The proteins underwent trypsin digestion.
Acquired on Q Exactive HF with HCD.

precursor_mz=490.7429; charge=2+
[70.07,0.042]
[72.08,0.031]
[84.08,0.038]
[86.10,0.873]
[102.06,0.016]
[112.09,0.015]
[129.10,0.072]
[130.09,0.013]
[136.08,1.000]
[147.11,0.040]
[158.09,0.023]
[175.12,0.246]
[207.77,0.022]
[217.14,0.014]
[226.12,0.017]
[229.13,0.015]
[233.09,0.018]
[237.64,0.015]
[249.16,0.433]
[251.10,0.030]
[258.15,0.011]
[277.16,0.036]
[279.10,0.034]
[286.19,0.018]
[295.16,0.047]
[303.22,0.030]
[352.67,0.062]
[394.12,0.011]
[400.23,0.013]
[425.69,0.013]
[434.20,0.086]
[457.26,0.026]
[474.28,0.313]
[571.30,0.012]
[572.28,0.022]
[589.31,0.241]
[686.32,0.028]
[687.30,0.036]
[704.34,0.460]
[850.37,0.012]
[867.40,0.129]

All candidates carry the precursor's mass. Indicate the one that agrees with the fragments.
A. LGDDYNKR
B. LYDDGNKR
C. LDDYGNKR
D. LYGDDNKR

Candidate B. b and y ion matches: 4 for A, 11 for B, 6 for C and 7 for D.

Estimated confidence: high, 99%
Marked peaks: 175.12 is y1, 303.22 is y2, 474.28 is y4, 237.64 is y4 2+, 589.31 is y5, 295.16 is y5 2+, 704.34 is y6, 352.67 is y6 2+, 867.40 is y7, 434.20 is y7 2+, 277.16 is b2, 158.09 is y1-NH3, 286.19 is y2-NH3, 400.23 is y3-NH3, 457.26 is y4-NH3, 229.13 is y4-NH3 2+, 571.30 is y5-H2O, 572.28 is y5-NH3, 686.32 is y6-H2O, 687.30 is y6-NH3, 850.37 is y7-NH3, 425.69 is y7-NH3 2+, 249.16 is a2, 251.10 is int. YD-CO, 279.10 is int. YD, 394.12 is int. YDD, 84.08 is immonium K-NH3, 86.10 is immonium L/I, 112.09 is immonium R-NH3, 136.08 is immonium Y